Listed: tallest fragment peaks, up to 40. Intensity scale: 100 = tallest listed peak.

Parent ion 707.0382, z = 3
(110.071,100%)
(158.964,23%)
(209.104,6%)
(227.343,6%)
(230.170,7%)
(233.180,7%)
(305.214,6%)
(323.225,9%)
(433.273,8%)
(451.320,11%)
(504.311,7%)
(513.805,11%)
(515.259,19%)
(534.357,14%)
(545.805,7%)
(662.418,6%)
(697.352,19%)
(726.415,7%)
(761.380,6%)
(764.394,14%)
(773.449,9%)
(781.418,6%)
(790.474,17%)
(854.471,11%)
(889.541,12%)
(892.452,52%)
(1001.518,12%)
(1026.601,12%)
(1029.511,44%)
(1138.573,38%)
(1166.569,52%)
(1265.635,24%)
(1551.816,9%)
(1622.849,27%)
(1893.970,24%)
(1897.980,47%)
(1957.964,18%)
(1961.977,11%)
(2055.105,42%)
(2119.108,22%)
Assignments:
451.32	y1
726.42	y3
854.47	y4
545.81	y6++
433.27	b1
504.31	b2
764.39	b4
892.45	b5
1029.51	b6
515.26	b6++
1166.57	b7
1265.64	b8
697.35	b9++
761.38	b10++
534.36	y2-CH4SO
662.42	y3-CH4SO
790.47	y4-CH4SO
889.54	y5-CH4SO
1026.60	y6-CH4SO
513.81	y6-CH4SO++
1622.85	y11-CH4SO
1001.52	a6
1138.57	a7
2119.11	prec
110.07	H immonium
305.21	tag ion
Candidate sequences:
1. [+304.2071]-QAMEQHHVQQM[+15.9949]K[+304.2071]	0.99
Formula: C77[13C]14H149N23[15N]4O26S2; Monoisotopic mass: 2118.0960 Da; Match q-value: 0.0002; Protein's organism: Rattus norvegicus; Order not fixed by the main ion series: M3-E4

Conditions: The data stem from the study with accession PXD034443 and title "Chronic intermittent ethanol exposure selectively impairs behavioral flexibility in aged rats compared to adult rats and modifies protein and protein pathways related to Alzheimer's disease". In terms of species, the sample is from Rattus norvegicus. Experimental condition: material: hippocampus; time: aged (70 weeks old at start); tmt mix: ethanol gavage and water gavage rats; fraction: 24. Enzyme used for proteolysis: trypsin. The spectra were recorded on Q Exactive HF.